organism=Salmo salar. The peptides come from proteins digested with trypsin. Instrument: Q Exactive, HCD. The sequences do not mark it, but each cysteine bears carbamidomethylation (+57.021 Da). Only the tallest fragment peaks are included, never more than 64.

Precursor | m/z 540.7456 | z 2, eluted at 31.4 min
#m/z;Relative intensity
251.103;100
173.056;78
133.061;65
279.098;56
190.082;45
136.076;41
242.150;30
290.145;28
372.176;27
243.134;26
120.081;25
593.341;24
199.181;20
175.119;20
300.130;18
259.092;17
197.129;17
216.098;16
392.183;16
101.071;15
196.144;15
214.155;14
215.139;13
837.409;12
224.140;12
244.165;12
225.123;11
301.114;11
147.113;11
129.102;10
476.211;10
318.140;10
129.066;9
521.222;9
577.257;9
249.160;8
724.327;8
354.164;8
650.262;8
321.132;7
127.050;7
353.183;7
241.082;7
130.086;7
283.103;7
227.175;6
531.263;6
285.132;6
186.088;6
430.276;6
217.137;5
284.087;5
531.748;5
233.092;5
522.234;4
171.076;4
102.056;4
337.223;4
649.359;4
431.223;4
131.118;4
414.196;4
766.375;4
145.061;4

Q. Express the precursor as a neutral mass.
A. Using (m/z − 1.00728) × 2, the mass is 1079.477 Da.

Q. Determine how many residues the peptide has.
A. It has 9 residues.

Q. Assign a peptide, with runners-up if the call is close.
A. {"DYIEELQGN": 0.99}

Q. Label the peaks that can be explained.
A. 133.061 [y1 +N]; 190.082 [y2 +G]; 318.140 [y3 +Q]; 431.223 [y4 +L]; 279.098 [b2 +DY]; 392.183 [b3 +I]; 521.222 [b4 +E]; 650.262 [b5 +E]; 173.056 [y2-NH3]; 300.130 [y3-H2O]; 301.114 [y3-NH3]; 414.196 [y4-NH3]; 251.103 [a2]; 531.748 [p-H2O++]; 186.088 [QG internal]; 214.155 [LQ-CO internal]; 215.139 [IE-CO internal]; 225.123 [IE-H2O internal]; 241.082 [EE-H2O internal]; 242.150 [LQ internal]; 243.134 [IE internal]; 259.092 [EE internal]; 354.164 [IEE-H2O internal]; 372.176 [IEE internal]; 101.071 [imm. Q]; 102.056 [imm. E]; 136.076 [imm. Y]

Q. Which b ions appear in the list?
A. b2, b3, b4 and b5.

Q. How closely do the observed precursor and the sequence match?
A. The computed m/z is 540.7458; the error is therefore -0.4 ppm.